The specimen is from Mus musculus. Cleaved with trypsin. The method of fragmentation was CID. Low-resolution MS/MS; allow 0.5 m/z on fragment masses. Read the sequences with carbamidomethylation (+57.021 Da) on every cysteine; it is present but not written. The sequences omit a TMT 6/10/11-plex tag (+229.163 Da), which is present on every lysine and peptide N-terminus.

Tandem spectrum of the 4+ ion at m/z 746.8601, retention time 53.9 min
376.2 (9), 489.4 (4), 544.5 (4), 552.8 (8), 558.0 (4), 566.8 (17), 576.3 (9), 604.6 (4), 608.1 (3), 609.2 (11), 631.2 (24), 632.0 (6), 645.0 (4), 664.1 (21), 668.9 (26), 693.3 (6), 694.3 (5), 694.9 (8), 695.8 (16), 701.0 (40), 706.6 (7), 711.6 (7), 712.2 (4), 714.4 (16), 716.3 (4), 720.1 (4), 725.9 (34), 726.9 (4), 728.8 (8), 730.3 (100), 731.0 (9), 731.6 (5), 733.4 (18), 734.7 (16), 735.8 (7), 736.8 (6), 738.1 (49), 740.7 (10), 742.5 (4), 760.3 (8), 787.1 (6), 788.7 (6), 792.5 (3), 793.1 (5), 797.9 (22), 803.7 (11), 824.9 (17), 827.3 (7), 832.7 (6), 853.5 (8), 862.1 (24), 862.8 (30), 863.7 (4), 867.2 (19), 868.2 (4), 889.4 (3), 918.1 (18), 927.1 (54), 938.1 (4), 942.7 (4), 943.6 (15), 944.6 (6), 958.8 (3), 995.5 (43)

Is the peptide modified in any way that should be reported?
Nope.

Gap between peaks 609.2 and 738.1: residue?
Between the peaks lies a gap of 128.9, matching glutamate (E), for which the residue mass is 129.0.

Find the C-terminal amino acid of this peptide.
Lysine, symbol K.

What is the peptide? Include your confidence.
YSEEEQHEEEEERPTNYSIK (99%)

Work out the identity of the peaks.
376.2 (y1), 576.3 (y3), 668.9 (y9²⁺), 733.4 (y10²⁺), 797.9 (y11²⁺), 862.8 (y12²⁺), 927.1 (y13²⁺), 995.5 (y14²⁺), 664.1 (y14³⁺), 609.2 (b3), 738.1 (b4), 867.2 (b5), 566.8 (b7²⁺), 631.2 (b8²⁺), 695.8 (b9²⁺), 760.3 (b10²⁺), 824.9 (b11²⁺), 889.4 (b12²⁺), 803.7 (b17³⁺), 918.1 (y13-H2O²⁺), 868.2 (b5+i)

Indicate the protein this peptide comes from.
Adenomatous polyposis coli protein (Apc, Q61315), residues 1145 to 1164.

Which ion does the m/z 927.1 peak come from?
m/z 927.1 represents y13²⁺, namely the last 13 residues (EEEEERPTNYSIK), charge 2+.

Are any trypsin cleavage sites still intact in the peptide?
None were missed.